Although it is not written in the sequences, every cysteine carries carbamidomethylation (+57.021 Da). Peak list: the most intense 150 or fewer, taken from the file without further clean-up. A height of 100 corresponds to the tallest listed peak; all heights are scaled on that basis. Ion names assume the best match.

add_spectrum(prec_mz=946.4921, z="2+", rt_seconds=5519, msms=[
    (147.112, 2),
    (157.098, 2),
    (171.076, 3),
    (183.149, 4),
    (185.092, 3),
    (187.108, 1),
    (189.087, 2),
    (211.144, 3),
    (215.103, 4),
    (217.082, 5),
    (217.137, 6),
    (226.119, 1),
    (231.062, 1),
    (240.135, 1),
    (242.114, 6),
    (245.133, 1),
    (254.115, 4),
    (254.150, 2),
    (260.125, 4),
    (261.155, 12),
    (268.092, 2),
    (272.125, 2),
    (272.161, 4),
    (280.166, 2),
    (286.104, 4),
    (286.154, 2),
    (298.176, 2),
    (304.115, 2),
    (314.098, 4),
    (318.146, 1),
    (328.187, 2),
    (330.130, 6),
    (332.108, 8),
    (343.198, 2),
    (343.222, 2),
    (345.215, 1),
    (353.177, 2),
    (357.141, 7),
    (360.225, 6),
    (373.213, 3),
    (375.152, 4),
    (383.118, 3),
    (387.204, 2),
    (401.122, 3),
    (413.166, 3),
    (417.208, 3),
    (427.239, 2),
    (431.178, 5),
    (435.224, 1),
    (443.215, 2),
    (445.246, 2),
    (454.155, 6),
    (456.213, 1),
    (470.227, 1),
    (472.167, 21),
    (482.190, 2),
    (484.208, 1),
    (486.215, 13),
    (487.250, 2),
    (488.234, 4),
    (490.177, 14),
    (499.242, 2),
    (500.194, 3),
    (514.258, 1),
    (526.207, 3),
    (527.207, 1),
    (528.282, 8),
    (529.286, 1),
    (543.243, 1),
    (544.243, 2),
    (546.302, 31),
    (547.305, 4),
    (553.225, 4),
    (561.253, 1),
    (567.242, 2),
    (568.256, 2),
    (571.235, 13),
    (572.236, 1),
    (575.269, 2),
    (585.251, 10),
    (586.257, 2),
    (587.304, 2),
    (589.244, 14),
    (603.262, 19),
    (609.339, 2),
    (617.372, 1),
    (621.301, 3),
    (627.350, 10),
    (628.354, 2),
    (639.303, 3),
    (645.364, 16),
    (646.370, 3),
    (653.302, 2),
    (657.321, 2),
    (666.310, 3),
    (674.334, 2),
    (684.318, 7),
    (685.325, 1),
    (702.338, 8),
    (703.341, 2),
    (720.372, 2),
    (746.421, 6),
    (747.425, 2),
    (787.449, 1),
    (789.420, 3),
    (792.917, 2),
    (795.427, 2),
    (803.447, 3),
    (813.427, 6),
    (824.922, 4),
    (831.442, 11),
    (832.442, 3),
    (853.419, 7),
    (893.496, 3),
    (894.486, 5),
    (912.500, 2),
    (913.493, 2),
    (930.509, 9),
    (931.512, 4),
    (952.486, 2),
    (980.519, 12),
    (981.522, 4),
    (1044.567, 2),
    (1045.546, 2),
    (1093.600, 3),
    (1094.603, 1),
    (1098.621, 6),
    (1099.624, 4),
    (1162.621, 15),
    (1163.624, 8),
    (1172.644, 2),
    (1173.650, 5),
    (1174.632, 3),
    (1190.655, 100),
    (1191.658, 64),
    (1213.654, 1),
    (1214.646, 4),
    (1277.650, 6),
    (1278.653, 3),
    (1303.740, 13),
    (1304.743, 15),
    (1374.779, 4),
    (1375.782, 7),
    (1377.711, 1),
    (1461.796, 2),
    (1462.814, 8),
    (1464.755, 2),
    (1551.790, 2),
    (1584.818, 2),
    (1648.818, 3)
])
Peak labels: 147.112 = y1+, 171.076 = int(TS-H2O), 183.149 = int(LP-CO), 187.108 = a2+, 189.087 = int(TS), 211.144 = int(LP), 215.103 = b2+, 217.082 = int(DT), 231.062 = int(DD), 242.114 = int(TSA-H2O), 254.150 = int(SAL-H2O), 260.125 = int(TSA), 261.155 = y2+, 272.161 = int(SAL), 280.166 = int(PIS-H2O), 286.104 = int(DTS-H2O), 286.154 = int(VW), 298.176 = int(PIS), 304.115 = int(DTS), 314.098 = int(DDT-H2O), 330.130 = b3+, 332.108 = int(DDT), 343.198 = y3-NH3+, 360.225 = y3+, 375.152 = int(DTSA), 387.204 = int(TVW), 413.166 = b4-H2O+, 431.178 = b4+, 435.224 = int(SFTV), 445.246 = int(PISF), 500.194 = b5-H2O+, 546.302 = y4+, 547.305 = y4+ 13C, 561.253 = a6+, 571.235 = b6-H2O+, 572.236 = b6-H2O+ 13C, 589.244 = b6+, 645.364 = y5+, 646.370 = y5+ 13C, 674.334 = a7+, 684.318 = b7-H2O+, 685.325 = b7-H2O+ 13C, 702.338 = b7+, 703.341 = b7+ 13C, 746.421 = y6+, 747.425 = y6+ 13C, 893.496 = y7+, 980.519 = y8+, 981.522 = y8+ 13C, 1093.600 = y9+, 1094.603 = y9+ 13C, 1172.644 = y10-H2O+, 1190.655 = y10+, 1191.658 = y10+ 13C, 1303.740 = y11+, 1304.743 = y11+ 13C, 1374.779 = y12+, 1461.796 = y13+
Proposed peptide: VDDTSALPISFTVWVNK (confidence 0.99)
Elemental formula: C87H134N20O27 | Theoretical neutral mass: 1890.9727 Da | Precursor mass error: -1.6 ppm | Share of listed intensity explained: 55% | Cleavages seen: 15 of 16 | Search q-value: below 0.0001 | Protein match: Coatomer subunit delta (SMACR_01924, A0A8S8ZHH7) | Protein positions: 373-389 | Order taken from the database: V1-D2

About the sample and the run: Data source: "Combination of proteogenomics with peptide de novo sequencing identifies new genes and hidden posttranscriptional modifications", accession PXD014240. The sample derives from Sordaria macrospora. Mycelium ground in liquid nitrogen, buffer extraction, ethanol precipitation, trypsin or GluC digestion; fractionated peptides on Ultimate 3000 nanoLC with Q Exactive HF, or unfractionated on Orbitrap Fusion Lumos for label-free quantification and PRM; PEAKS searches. Conditions of this sample: strain: R19027 (wild type); genotype: wild type; genome: PRJNA391581; material: mycelium; time: 7 days; medium: BMM liquid medium; method: trypsin digestion, pH 8. The proteins were cleaved with trypsin.